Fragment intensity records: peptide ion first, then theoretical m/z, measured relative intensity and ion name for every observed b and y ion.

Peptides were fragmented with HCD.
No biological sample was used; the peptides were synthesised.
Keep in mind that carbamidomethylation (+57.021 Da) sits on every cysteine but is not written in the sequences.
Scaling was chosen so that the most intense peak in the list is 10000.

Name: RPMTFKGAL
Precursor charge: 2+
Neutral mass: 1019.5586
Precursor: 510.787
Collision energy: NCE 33
m/z,I(rel),assignment
889.471,986,b8
864.465,845,y8
818.434,2676,b7
761.413,10000,b6
633.318,9155,b5
486.249,3381,b4
445.239,8872,b8++
409.721,6479,b7++
388.255,1409,y4
385.202,845,b3
381.210,563,b6++
260.160,845,y3
203.139,2113,y2
132.102,5493,y1

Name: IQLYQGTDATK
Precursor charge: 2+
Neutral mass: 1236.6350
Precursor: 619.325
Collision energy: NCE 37
m/z,I(rel),assignment
1124.558,200,y10
996.500,3501,y9
883.416,3799,y8
720.352,1400,y7
592.294,4800,y6
535.272,1000,y5
434.225,1500,y4
355.234,1400,b3
319.198,2100,y3
248.160,1899,y2
242.150,10000,b2
147.113,1100,y1

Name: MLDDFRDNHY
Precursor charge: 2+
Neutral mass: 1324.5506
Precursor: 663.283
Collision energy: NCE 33
m/z,I(rel),assignment
1194.517,3401,y9
1144.484,1300,b9
1081.433,10000,y8
1007.425,8701,b8
966.406,2800,y7
893.382,4500,b7
851.379,6299,y6
778.355,500,b6
704.311,1000,y5
622.254,200,b5
597.762,2600,y9++
572.746,2100,b9++
548.210,500,y4
541.220,1200,y8++
483.707,1400,y7++
475.186,800,b4
433.183,1200,y3
426.193,1899,y6++
360.159,900,b3
319.140,2600,y2
245.132,2500,b2
182.081,1400,y1

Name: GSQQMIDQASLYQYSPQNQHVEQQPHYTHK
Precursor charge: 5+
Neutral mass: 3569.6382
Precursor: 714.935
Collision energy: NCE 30
m/z,I(rel),assignment
1167.554,1771,y9
1159.541,417,b11
1125.028,521,y18++
1060.999,4583,y17++
1046.457,521,b10
979.467,5000,y16++
935.951,10000,y15++
888.388,1042,b8
887.424,1354,y14++
823.395,1666,y13++
804.709,417,y19+++
782.394,4375,y6
760.329,312,b7
707.668,1562,y17+++
702.344,2812,y11++
685.342,417,y5
653.314,3125,y16+++
645.302,2291,b6
633.815,938,y10++
624.303,8438,y15+++
584.281,417,y9++
548.283,833,y4
532.218,2812,b5
401.178,1042,b4
391.701,521,y6++
385.219,1562,y3
284.172,1250,y2
273.119,521,b3
147.113,1042,y1
145.061,208,b2

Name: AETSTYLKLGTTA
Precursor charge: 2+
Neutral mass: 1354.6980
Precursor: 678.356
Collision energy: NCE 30
m/z,I(rel),assignment
1165.610,600,b11
1155.626,2900,y11
1064.562,500,b10
1054.578,3101,y10
1007.541,600,b9
967.546,3799,y9
866.498,6001,y8
766.362,500,b7
703.435,6602,y7
653.278,400,b6
642.838,200,y12++
590.351,6001,y6
490.214,300,b5
462.256,1100,y5
389.167,400,b4
349.172,200,y4
302.135,3701,b3
292.150,400,y3
201.087,10000,b2
191.103,3101,y2

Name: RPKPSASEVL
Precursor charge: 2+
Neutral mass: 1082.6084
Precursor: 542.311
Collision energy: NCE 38
m/z,I(rel),assignment
952.521,800,b9
853.453,10000,b8
724.410,1200,b7
637.378,1400,b6
566.341,500,b5
479.309,100,b4
476.764,800,b9++
427.230,3501,b8++
382.256,900,b3
362.709,900,b7++
319.193,400,b6++
254.161,2800,b2
231.170,1700,y2
132.102,1500,y1

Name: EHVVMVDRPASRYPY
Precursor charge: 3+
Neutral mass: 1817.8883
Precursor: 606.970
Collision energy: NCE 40
m/z,I(rel),assignment
853.420,4861,y7
776.901,5835,y13++
756.367,555,y6
727.366,7637,y12++
685.330,417,y5
677.832,2917,y11++
612.312,833,y10++
598.298,139,y4
562.778,278,y9++
505.264,4443,y8++
465.246,278,b4
442.197,555,y3
427.214,417,y7++
366.177,3057,b3
279.134,5835,y2
267.109,10000,b2
233.126,417,b4++
182.081,417,y1